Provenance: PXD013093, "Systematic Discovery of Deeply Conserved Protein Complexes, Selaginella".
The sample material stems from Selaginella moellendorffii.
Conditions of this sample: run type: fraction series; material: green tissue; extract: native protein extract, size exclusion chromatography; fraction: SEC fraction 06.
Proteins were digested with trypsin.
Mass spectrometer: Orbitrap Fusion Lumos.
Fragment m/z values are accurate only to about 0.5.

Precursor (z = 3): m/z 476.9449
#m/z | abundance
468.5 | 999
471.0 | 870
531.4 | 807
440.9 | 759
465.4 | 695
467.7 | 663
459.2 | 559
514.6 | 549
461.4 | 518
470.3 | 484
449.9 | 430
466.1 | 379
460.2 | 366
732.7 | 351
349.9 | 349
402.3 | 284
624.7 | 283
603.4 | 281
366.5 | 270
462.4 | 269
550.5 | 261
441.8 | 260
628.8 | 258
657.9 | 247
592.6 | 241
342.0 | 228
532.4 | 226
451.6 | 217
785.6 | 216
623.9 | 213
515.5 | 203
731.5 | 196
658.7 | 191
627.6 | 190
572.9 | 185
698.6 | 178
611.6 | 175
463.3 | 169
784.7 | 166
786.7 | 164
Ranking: {"KGSQILASLENLR": 0.90}
Mods: none
Elemental formula: C61H109N19O20
Calculated monoisotopic mass: 1427.8096 Da
Error: +2.3 ppm
Matched intensity: 27%
Bonds covered: 4 of 12
Precursor neutral mass: 1427.813 Da
Order not shown by the fragments: K1-A7, N11-R13
Fragment ions: {"349.9": "b(7) 2+", "366.5": "y(6) 2+", "402.3": "y(3)", "449.9": "b(9) 2+", "471.0": "prec-H2O 3+", "531.4": "y(4)", "532.4": "y(4) M+1", "698.6": "b(7)", "731.5": "y(6)", "785.6": "b(8)"}